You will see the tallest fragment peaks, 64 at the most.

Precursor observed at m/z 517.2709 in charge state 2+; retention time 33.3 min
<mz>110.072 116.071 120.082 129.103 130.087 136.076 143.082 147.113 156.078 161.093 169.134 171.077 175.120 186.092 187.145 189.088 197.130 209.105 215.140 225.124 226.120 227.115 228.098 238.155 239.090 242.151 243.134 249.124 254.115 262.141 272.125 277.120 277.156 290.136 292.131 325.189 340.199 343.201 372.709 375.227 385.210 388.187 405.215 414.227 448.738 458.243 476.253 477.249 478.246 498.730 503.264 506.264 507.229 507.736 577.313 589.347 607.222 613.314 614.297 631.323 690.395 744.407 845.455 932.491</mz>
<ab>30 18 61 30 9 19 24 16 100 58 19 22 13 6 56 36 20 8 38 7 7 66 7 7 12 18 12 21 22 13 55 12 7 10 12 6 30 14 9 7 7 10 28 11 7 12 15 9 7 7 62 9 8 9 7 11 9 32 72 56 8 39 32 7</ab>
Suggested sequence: TSTIQYLAH
Match confidence: 99%
Lower-ranked matches: nothing close
Mods: none | Molecular formula: C46H72N12O15 | Cleavages seen: 8 of 8 | Source protein: Midasin (MDN1, Q9NU22) | Protein positions: 684-692 | Protein's organism: Homo sapiens | Neutral mass: 1032.527 Da
Assignments: y1 156.078, y2 227.115, y3 340.199, y4 503.264, y5 631.323, y6 744.407, y6 2+ 372.709, y7 845.455, y8 932.491, b2 189.088, b3 290.136, y2-H2O 209.105, y5-NH3 614.297, y7-H2O 2+ 414.227, b2-H2O 171.077, b3-H2O 272.125, b4-H2O 385.210, a2 161.093, a3 262.141, int TI-CO 187.145, int TI-H2O 197.130, int TI 215.140, int IQ 242.151, int YL 277.156, int QY 292.131, int TIQ-H2O 325.189, int TIQ 343.201, int IQY 405.215, int QYLA 476.253, int TIQY 506.264, imm. H 110.072, imm. Y 136.076

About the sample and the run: In terms of species, the sample is from Homo sapiens. Tandem mass spectra were obtained by HCD.